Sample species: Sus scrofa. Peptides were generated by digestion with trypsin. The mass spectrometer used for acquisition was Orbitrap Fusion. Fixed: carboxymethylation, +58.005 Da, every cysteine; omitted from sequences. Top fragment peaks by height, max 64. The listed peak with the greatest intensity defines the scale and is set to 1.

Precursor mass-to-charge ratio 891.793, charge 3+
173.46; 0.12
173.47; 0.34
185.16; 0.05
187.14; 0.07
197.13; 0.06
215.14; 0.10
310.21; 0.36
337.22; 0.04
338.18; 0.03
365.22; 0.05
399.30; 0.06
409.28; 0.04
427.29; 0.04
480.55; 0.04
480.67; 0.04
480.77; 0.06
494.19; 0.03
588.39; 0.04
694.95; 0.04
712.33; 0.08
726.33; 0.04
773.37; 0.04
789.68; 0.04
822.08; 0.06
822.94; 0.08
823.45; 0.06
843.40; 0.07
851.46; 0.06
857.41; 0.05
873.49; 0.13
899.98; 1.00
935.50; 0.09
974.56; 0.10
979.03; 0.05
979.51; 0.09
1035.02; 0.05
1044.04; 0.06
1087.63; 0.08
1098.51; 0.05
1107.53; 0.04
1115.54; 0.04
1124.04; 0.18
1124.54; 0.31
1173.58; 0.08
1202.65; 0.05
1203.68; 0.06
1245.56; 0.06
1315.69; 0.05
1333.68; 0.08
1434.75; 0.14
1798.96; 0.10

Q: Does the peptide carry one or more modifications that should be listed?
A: No.

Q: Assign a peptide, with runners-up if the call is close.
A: LTLVCESAPGPITMDLTGDLEALKK 99%

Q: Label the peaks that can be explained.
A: a2 187.14 | b2-18 197.13 | b2 215.14 | b3-18 310.21 | int(PGPI) 365.22 | b4-18 409.28 | b4 427.29 | y15^2+ 822.94 | y16^2+ 851.46 | b8-18 857.41 | y8 873.49 | y17^2+ 899.98 | y18^2+ 935.50 | y9 974.56 | y19^2+ 979.03 | y20-17^2+ 1035.02 | y10 1087.63 | y21-17^2+ 1115.54 | y21^2+ 1124.04 | y21^2+ 13C 1124.54 | y22^2+ 1173.58 | y11 1202.65 | y12-18 1315.69 | y12 1333.68 | y13 1434.75 | y17 1798.96

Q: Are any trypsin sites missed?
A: The sequence shows 1: after K24.

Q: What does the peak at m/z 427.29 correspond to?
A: The peak at m/z 427.29 belongs to b4, i.e. the first 4 residues (LTLV), charge 1+.

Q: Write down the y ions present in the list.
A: y8, y9, y10, y11, y12, y13, y15, y16, y17, y18, y19, y21 and y22.